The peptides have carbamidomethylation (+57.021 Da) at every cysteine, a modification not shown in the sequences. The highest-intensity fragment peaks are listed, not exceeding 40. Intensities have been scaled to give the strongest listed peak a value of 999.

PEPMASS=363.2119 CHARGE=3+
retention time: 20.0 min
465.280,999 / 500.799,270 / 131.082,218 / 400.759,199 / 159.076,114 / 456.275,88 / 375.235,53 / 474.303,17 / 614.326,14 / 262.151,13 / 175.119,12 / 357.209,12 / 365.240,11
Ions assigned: 175.119 = y1, 262.151 = y2, 375.235 = y3, 474.303 = y4, 365.240 = y6^2+, 400.759 = y7^2+, 465.280 = y8^2+, 500.799 = y9^2+, 159.076 = b2, 614.326 = b6, 456.275 = y8-18^2+, 131.082 = a2, 357.209 = precursor-18^3+
Possible sequences:
#1 SAEARVVLSR - 0.99
Modified residues: none | Mass error: -0.6 ppm | Intensity explained: 100% | Neutral mass: 1086.614 Da | Order taken from the database: R5-V6

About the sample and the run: Fragmentation: HCD. No biological sample was used; the peptides were synthesised.